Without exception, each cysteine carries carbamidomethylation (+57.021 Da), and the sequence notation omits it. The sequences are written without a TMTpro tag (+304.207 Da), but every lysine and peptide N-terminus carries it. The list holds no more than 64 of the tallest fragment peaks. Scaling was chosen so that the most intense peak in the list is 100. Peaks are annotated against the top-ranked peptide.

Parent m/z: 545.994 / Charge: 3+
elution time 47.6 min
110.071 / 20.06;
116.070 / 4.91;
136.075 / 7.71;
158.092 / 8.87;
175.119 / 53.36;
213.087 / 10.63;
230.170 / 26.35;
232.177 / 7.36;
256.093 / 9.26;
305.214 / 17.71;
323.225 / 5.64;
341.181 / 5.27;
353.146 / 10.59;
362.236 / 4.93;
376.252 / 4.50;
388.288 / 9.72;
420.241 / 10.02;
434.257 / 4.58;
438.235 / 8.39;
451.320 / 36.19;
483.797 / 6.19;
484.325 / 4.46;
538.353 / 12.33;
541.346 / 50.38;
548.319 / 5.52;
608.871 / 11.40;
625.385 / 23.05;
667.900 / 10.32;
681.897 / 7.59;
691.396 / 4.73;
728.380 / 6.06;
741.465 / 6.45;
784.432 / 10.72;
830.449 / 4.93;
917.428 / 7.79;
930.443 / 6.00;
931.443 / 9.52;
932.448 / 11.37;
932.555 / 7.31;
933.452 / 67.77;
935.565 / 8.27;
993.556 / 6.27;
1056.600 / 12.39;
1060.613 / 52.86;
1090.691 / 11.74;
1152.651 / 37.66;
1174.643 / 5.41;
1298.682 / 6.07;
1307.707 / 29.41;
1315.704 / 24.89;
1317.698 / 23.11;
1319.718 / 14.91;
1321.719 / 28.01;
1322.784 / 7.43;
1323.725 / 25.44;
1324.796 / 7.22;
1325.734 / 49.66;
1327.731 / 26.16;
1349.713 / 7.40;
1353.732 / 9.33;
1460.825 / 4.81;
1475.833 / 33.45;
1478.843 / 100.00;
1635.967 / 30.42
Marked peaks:
  175.119 y(1)
  484.325 y(4)
  541.346 y(5)
  784.432 y(8)
  608.871 y(9)++
  420.241 b(1)
  483.797 b(4)++
  548.319 b(5)++
  1152.651 b(6)
  681.897 b(8)++
  158.092 y(1)-NH3
  1635.967 p
  305.214 whole tag
Peptide call: DKGGEGPLVR [firm, 99%]
Protein: Inositol 1,4,5-trisphosphate-gated calcium channel ITPR3 (Itpr3, P70227)
Protein positions: 528-537
Order taken from the database: P7-L8

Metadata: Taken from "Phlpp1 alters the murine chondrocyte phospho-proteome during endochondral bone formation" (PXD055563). Source organism: Mus musculus. Sample conditions: material: chondrocytes; extract: total protein (unenriched); fraction: 04. The digestion used trypsin. Spectra were acquired on Orbitrap Fusion Lumos.